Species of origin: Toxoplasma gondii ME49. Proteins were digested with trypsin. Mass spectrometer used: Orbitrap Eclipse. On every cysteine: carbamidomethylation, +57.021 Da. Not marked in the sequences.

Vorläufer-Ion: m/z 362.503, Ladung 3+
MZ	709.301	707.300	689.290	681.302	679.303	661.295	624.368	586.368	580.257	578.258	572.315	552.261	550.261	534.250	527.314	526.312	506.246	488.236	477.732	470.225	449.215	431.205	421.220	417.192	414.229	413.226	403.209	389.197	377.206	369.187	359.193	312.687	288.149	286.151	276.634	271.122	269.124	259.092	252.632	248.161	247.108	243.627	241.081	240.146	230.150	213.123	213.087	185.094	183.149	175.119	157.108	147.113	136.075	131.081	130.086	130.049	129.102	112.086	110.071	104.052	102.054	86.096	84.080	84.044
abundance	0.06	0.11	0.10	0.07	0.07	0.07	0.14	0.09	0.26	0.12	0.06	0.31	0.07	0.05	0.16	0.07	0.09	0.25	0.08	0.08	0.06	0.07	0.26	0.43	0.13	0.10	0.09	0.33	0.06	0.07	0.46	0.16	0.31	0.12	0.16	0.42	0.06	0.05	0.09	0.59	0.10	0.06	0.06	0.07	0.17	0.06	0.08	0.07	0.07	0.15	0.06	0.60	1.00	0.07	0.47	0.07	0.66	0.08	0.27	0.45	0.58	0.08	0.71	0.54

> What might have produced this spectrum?
#1 MREYEETK	99%

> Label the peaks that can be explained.
147.113 → y1
248.161 → y2
377.206 → y3
506.246 → y4
477.732 → y7++
288.149 → b2
417.192 → b3
580.257 → b4
709.301 → b5
129.102 → y1-H2O
130.086 → y1-NH3
230.150 → y2-H2O
359.193 → y3-H2O
488.236 → y4-H2O
271.122 → b2-NH3
389.197 → a3
552.261 → a4
681.302 → a5
241.081 → internal EE-H2O
259.092 → internal EE
286.151 → internal RE
431.205 → internal REY-H2O
449.215 → internal REY
578.258 → internal REYE
84.044 → immonium E-H2O
84.080 → immonium K-NH3
102.054 → immonium E
104.052 → immonium M
112.086 → immonium R-NH3
136.075 → immonium Y

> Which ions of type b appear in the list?
b2, b3, b4 and b5.

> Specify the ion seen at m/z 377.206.
What appears at m/z 377.206 is y3, namely the last 3 residues (ETK), charge 1+.

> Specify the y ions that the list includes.
y1, y2, y3, y4 and y7.